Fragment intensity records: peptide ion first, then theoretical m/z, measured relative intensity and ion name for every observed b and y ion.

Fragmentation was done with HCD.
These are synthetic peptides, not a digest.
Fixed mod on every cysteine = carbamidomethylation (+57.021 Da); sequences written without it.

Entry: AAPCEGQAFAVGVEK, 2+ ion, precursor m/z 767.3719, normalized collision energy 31
143.08 3 b2
147.11 8 y1
240.13 4 b3
276.16 13 y2
375.22 4 y3
432.25 35 y4
531.31 14 y5
602.35 17 y6
647.81 6 y12++
696.33 100 y13++
714.29 1 b7
731.85 2 y14++
749.42 17 y7
820.46 21 y8
932.39 2 b9
948.51 6 y9
1005.54 27 y10
1134.58 27 y11
1294.61 13 y12
1391.66 4 y13

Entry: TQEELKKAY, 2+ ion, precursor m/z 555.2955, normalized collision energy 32
182.08 38 y1
230.11 100 b2
253.12 22 y2
359.16 18 b3
381.21 40 y3
429.24 6 b7++
440.74 6 y7++
464.76 22 b8++
488.20 14 b4
504.77 16 y8++
509.31 27 y4
601.28 7 b5
622.39 20 y5
729.38 1 b6
751.43 22 y6
857.47 10 b7
880.48 68 y7
928.51 8 b8
1008.54 2 y8

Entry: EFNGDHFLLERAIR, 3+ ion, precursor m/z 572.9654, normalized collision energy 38
175.12 39 y1
258.17 9 y4++
277.12 6 b2
288.20 4 y2
322.70 3 y5++
359.24 10 y3
379.24 8 y6++
435.78 20 y7++
509.31 50 y8++
515.34 6 y4
577.84 100 y9++
635.36 10 y10++
644.38 2 y5
663.87 30 y11++
720.89 37 y12++
757.47 3 y6
794.42 4 y13++
870.55 3 y7
1017.62 2 y8

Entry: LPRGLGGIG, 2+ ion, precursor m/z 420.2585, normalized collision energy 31
189.12 4 y2
367.25 1 b3
424.27 1 b4
537.35 2 b5
594.37 6 b6
629.37 2 y7
651.39 100 b7
726.43 12 y8
764.48 2 b8